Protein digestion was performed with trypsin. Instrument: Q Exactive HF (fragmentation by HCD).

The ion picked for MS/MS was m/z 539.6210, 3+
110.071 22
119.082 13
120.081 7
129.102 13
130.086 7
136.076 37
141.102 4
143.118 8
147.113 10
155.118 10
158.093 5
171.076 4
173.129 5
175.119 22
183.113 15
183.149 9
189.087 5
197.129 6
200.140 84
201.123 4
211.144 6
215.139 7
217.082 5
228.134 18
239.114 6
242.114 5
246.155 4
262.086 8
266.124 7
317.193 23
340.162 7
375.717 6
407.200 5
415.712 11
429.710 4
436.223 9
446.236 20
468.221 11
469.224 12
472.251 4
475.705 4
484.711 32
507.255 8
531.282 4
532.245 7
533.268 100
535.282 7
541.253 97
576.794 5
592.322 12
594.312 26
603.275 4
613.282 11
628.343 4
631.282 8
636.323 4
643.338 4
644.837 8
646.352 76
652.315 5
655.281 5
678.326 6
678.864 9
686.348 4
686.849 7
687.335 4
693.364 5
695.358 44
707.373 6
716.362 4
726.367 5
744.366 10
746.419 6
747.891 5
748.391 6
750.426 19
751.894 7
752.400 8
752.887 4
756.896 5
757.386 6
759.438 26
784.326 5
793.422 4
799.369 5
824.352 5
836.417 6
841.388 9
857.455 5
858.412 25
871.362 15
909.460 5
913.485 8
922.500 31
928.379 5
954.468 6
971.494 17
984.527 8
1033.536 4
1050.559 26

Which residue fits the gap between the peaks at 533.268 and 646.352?
The step is 113.084; leucine or isoleucine (L/I) has residue mass 113.084 and matches it.

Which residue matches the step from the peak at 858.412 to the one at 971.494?
The gap amounts to 113.082; the matching residue is leucine or isoleucine (L/I) at residue mass 113.084.

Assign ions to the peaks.
* 175.119 = y1
* 246.155 = y2
* 317.193 = y3
* 446.236 = y4
* 533.268 = y5
* 646.352 = y6
* 759.438 = y7
* 922.500 = y8
* 1050.559 = y9
* 594.312 = y10²⁺
* 644.837 = y11²⁺
* 228.134 = b2
* 858.412 = b7
* 429.710 = b7²⁺
* 971.494 = b8
* 686.348 = b12²⁺
* 158.093 = y1-NH3
* 628.343 = y6-H2O
* 1033.536 = y9-NH3
* 636.323 = y11-NH3²⁺
* 686.849 = y12-NH3²⁺
* 678.326 = b6-NH3
* 841.388 = b7-NH3
* 954.468 = b8-NH3
* 200.140 = a2
* 173.129 = LS-CO internal
* 183.113 = LS-H2O internal
* 189.087 = SE-CO internal
* 197.129 = LT-H2O internal
* 201.123 = LS internal
* 215.139 = LT internal
* 217.082 = SE internal
* 239.114 = TH internal
* 266.124 = HQ internal
* 340.162 = TTH internal
* 468.221 = TTHQ internal
* 110.071 = immonium H
* 136.076 = immonium Y

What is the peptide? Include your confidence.
NLTTHQYLLSEAAR, probability 90%

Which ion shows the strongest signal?
m/z 533.268 is identified as y5, representing the last 5 residues (SEAAR), charge 1+.